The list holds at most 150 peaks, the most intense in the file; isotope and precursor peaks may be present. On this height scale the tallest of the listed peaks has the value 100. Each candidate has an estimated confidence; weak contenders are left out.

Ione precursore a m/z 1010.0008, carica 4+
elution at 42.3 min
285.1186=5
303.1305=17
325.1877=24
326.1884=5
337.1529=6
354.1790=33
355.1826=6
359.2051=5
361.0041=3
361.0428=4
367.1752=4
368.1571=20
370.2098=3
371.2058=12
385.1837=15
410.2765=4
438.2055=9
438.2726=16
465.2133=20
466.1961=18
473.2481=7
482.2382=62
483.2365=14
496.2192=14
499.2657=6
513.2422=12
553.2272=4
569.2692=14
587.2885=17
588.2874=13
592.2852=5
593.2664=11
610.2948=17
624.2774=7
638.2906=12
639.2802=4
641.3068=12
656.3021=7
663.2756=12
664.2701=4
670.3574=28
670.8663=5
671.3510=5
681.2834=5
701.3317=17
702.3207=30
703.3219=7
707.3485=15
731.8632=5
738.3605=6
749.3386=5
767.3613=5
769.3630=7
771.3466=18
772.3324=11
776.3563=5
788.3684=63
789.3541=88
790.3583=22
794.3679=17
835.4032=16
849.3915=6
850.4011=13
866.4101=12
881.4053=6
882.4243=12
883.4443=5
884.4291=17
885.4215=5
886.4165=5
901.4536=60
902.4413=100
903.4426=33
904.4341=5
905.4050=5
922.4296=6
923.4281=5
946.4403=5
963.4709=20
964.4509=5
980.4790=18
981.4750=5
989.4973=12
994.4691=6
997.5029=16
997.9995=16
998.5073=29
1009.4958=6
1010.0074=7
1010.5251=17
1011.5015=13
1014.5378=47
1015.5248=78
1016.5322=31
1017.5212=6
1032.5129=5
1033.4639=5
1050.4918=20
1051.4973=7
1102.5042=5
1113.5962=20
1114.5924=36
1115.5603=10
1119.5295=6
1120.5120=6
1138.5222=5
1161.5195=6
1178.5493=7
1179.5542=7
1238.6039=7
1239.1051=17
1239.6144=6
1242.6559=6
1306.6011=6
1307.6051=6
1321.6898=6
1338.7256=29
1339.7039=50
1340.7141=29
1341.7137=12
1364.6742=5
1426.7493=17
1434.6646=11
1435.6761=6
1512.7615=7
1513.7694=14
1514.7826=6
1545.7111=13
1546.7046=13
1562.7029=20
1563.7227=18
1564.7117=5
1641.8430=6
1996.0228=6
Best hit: STNYSQLQQQQQQPQQQPQQQSSPQVIISNNNSPR - 99%
Chemical formula: C166H266N56O62; Monoisotopic mass: 4035.9383 Da; Precursor mass error: +8.9 ppm; Matched intensity: 43%; Cleavages seen: 22 of 34; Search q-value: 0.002; Protein: PH domain-containing protein DDB_G0275795 (DDB_G0275795, Q1ZXL0); Taxon: Dictyostelium discoideum; Specificity: one end was not made by the enzyme
Assigned peaks: 285.12 b3-H2O, 303.13 b3, 325.19 int(PQV), 326.19 int(PQV) iso1, 354.18 int(QQP), 355.18 int(QQP) iso1, 359.21 y3, 370.21 int(QLQ), 385.18 int(QQQ), 438.27 int(PQVI), 466.20 b4, 473.25 y4, 482.24 int(QQQP), 499.27 y9-NH3^2, 513.24 int(QQQQ), 553.23 b5, 569.27 y5-H2O, 587.29 y5, 588.29 y5 iso1, 656.30 int(PQQQSS), 663.28 b6-H2O, 664.27 b6-NH3, 681.28 b6, 701.33 y6, 707.35 int(PQQQPQ), 771.35 y7-NH3, 776.36 b7-H2O, 788.37 y7, 794.37 b7, 883.44 y8-H2O, 884.43 y8-NH3, 901.45 y8, 904.43 b8-H2O, 905.41 b8-NH3, 922.43 b8, 923.43 b8 iso1, 997.50 y18^2, 998.00 y18^2 iso1, 998.51 y18^2 iso2, 1014.54 y9, 1033.46 b9-NH3, 1050.49 b9, 1051.50 b9 iso1, 1113.60 y10, 1161.52 b10-NH3, 1178.55 b10, 1179.55 b10 iso1, 1306.60 b11, 1307.61 b11 iso1, 1321.69 y12-NH3, 1338.73 y12, 1434.66 b12, 1435.68 b12 iso1, 1512.76 y14, 1545.71 b13-NH3, 1546.70 b13-NH3 iso1, 1562.70 b13

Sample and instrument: Origin (species): Dictyostelium discoideum. The study identifies the PripA-TbcrA complex acting as a Rab GAP cascade during macropinosome maturation in Dictyostelium. Proteins bound to PripA-GFP were pulled down with anti-GFP beads, separated by SDS-PAGE, and each lane was cut into three slices for LC-MS/MS. Peptides were generated by digestion with trypsin. MS/MS on Q Exactive, fragmentation by HCD.